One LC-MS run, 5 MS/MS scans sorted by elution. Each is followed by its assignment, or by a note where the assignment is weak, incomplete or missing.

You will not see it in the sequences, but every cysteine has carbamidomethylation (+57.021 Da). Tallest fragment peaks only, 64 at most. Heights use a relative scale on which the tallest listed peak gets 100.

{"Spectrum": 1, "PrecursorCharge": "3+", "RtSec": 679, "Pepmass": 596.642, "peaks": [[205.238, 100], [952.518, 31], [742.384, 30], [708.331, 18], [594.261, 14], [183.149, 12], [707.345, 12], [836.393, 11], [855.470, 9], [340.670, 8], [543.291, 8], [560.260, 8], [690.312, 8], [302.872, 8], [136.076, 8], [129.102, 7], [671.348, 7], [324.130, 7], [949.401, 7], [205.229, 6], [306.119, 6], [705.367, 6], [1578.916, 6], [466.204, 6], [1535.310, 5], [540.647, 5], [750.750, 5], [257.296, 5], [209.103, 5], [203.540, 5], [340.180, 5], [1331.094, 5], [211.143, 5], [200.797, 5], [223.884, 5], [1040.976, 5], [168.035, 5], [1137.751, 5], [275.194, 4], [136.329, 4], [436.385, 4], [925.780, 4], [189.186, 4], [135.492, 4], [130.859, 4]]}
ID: GQ(+0.98)HAAEIQPLAQSHATK
Chance of being right: 0.95
Calculated mass: 1786.8962 Da; Explained intensity: 32%; Bonds covered: 8 of 16; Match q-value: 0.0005; Protein's organism: Mus musculus
Peaks accounted for: 129.102 -> y1-H2O+ | 306.119 -> b3-H2O+ | 324.130 -> b3+ | 466.204 -> b5+ | 543.291 -> y5+ | 671.348 -> y6+ | 708.331 -> b7+ | 742.384 -> y7+ | 836.393 -> b8+ | 855.470 -> y8+ | 952.518 -> y9+

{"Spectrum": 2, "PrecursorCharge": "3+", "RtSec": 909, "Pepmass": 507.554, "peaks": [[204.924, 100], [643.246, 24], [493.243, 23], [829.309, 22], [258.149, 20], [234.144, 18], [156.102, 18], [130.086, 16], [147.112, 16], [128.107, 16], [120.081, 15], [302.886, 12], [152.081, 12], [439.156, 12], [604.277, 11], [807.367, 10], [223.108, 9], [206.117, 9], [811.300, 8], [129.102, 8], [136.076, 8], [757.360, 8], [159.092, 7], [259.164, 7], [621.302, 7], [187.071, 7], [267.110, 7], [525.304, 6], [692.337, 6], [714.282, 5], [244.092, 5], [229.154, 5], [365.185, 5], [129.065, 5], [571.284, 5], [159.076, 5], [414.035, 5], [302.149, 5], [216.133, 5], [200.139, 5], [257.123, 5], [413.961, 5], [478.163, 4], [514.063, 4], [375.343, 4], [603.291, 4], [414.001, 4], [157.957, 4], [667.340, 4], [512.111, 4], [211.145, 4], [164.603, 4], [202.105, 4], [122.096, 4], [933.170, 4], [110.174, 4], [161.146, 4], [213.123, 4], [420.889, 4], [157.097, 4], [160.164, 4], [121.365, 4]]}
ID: (+42.01)-HSGDFGADAQGAMSK
Chance of being right: 0.85
Calculated mass: 1519.6362 Da; Explained intensity: 42%; Bonds covered: 10 of 14; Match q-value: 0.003; Protein's organism: Mus musculus
Peaks accounted for: 120.081 -> F immonium | 129.102 -> y1-H2O+ | 130.086 -> y1-NH3+ | 147.112 -> y1+ | 152.081 -> a1+ | 216.133 -> y2-H2O+ | 234.144 -> y2+ | 244.092 -> GAD internal | 257.123 -> AQG internal | 267.110 -> b2+ | 302.149 -> y6-H2O++ | 365.185 -> y3+ | 439.156 -> b4+ | 493.243 -> y5+ | 603.291 -> y6-H2O+ | 604.277 -> y6-NH3+ | 621.302 -> y6+ | 643.246 -> b6+ | 692.337 -> y7+ | 714.282 -> b7+ | 807.367 -> y8+ | 811.300 -> b8-H2O+ | 829.309 -> b8+

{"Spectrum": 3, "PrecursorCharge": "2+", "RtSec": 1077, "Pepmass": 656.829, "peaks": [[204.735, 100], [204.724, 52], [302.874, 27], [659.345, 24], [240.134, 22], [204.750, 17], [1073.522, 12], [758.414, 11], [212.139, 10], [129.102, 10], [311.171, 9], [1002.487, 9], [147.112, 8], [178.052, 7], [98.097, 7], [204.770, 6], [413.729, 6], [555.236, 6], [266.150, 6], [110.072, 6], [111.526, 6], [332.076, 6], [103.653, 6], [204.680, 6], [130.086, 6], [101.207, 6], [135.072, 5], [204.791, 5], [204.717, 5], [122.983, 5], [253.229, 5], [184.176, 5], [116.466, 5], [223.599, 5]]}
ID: (+26.02)-VNADEVGGEALGR
Chance of being right: 0.40
Peaks accounted for: 98.097 -> a1+ | 212.139 -> a2+ | 240.134 -> b2+ | 311.171 -> b3+ | 555.236 -> b5+ | 659.345 -> y7+ | 758.414 -> y8+ | 1002.487 -> y10+ | 1073.522 -> y11+

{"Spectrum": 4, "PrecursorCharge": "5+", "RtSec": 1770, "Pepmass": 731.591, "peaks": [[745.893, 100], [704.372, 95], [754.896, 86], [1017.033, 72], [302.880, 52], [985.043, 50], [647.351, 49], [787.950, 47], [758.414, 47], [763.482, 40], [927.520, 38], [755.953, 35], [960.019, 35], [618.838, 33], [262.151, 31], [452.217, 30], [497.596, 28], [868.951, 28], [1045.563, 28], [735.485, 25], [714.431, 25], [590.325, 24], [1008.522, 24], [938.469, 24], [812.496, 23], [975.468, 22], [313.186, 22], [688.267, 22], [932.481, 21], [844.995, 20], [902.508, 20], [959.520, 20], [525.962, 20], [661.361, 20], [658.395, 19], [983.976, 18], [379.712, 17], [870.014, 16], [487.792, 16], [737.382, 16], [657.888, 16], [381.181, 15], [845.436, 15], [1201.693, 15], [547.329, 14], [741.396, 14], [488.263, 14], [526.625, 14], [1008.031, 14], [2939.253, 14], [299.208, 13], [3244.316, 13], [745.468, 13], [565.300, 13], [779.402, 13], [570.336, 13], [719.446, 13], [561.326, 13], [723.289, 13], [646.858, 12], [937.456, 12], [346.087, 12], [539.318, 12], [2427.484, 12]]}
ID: DPMNRM(+15.99)EIFRLNTIPLFVQLLYSSVENIQR via the M+1 peak
Chance of being right: 0.20
Alternatives: DPM(+15.99)NRMEIFRLNTIPLFVQLLYSSVENIQR via the M+1 peak, probability 0.15
Peaks accounted for (top candidate): 379.712 -> y6++ | 661.361 -> y11++ | 741.396 -> y6-NH3+ | 758.414 -> y6+ | 932.481 -> y8+

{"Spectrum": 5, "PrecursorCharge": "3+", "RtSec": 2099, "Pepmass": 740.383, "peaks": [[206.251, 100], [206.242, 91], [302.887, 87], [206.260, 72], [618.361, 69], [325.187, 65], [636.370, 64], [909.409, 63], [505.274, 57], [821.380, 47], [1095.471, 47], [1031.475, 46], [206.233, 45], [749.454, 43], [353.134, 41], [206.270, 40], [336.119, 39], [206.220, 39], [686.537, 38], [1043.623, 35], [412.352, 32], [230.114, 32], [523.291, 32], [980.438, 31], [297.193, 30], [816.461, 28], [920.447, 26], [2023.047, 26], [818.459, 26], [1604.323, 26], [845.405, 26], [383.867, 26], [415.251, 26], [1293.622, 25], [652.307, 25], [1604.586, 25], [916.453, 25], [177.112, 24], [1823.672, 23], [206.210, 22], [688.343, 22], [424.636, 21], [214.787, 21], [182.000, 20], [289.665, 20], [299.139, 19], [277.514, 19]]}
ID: (+26.02)-IGQPTLLLYVDAGAETM(+15.99)TQR
Chance of being right: 0.40
Peaks accounted for: 297.193 -> a3+ | 325.187 -> b3+ | 505.274 -> b5-H2O+ | 523.291 -> b5+ | 618.361 -> b6-H2O+ | 636.370 -> b6+ | 652.307 -> y5+ | 749.454 -> b7+ | 845.405 -> y8-CH4SO+ | 909.409 -> y8+ | 980.438 -> y9+ | 1031.475 -> y10-CH4SO+ | 1095.471 -> y10+

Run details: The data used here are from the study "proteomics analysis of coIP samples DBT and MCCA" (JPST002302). Species sampled: Mus musculus. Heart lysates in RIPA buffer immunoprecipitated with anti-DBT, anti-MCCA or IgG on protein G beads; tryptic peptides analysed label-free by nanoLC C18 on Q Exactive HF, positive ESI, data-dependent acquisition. Sample conditions: treatment: IgG control pull-down. The proteins underwent trypsin digestion. Fragmentation was carried out by HCD.